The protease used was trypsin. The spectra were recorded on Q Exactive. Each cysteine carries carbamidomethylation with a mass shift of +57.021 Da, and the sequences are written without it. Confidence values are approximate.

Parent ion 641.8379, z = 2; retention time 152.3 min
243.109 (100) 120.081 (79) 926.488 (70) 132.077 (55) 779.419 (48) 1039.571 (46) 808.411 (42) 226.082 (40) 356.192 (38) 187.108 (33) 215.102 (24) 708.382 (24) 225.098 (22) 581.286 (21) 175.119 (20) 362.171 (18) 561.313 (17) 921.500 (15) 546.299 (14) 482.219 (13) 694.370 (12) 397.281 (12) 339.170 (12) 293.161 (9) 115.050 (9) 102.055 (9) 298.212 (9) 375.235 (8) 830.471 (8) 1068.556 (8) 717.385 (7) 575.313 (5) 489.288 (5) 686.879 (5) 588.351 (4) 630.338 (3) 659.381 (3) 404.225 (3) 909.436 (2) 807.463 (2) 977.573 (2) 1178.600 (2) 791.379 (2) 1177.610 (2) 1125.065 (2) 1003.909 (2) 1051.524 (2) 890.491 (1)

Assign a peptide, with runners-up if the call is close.
DVFINLVCFR
Assignment confidence: 0.98

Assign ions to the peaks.
120.081 (imm(F)), 808.411 (y6), 187.108 (a2), 215.102 (b2), 581.286 (y4), 175.119 (y1), 362.171 (b3), 921.500 (y7), 482.219 (y3), 694.370 (y5), 339.170 (y5-NH3++), 1068.556 (y8), 791.379 (y6-NH3)
Further peaks fit a co-eluting peptide: NQLFAFWLSR [z=2] - 243.109 (b2), 356.192 (b3), 375.235 (y3), 561.313 (y4), 708.382 (y5), 779.419 (y6), 926.488 (y7), 1039.571 (y8)